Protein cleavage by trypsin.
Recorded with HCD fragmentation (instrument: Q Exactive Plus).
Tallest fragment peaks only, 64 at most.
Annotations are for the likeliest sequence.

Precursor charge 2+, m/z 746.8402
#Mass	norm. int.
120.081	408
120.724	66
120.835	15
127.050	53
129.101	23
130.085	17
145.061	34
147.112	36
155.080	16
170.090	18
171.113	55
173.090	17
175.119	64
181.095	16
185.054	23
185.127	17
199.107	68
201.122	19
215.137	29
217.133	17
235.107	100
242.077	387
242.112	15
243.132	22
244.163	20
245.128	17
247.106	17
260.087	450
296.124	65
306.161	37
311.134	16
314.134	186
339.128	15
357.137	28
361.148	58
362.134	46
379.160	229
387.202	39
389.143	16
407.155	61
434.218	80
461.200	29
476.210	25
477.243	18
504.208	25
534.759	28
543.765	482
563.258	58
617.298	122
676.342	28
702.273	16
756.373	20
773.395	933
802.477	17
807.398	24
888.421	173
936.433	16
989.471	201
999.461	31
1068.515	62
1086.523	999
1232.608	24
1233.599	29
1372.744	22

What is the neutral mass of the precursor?
1491.666 Da, i.e. (m/z − 1.00728) × 2.

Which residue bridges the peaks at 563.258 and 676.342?
The gap comes to 113.084. The residue that fits is leucine or isoleucine (L/I), residue mass 113.084.

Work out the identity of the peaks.
y1 +R = 175.12, y2 +M = 306.16, y3 +Q = 434.22, y4 +E = 563.26, y5 +L = 676.34, y6 +P = 773.40, y6++ = 387.20, y7 +D = 888.42, y8 +T = 989.47, y9 +P = 1086.52, y9++ = 543.77, y10 +F = 1233.60, y10++ = 617.30, b2 +GS = 145.06, b3 +D = 260.09, b4 +F = 407.16, b5 +P = 504.21, y6-NH3 = 756.37, y9-H2O = 1068.52, y9-H2O++ = 534.76, b2-H2O = 127.05, b3-H2O = 242.08, b4-H2O = 389.14, b7-H2O = 702.27, a4 = 379.16, a5 = 476.21, internal PT-CO = 171.11, internal PT-H2O = 181.10, internal PT = 199.11, internal LE-CO = 215.14, internal FP-CO = 217.13, internal LE = 243.13, internal FP = 245.13, internal PTD-H2O = 296.12, internal PTD = 314.13, internal DFPT = 461.20, Imm-F = 120.08

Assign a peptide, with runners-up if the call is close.
GSDFPTDPLEQMR [very high]

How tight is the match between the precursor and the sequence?
Theory gives m/z 746.8405; the error is then -0.4 ppm.

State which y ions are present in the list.
y1, y2, y3, y4, y5, y6, y7, y8, y9 and y10.

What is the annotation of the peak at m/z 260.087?
The ion observed at m/z 260.087 is b3. It represents the first 3 residues (GSD), charge 1+.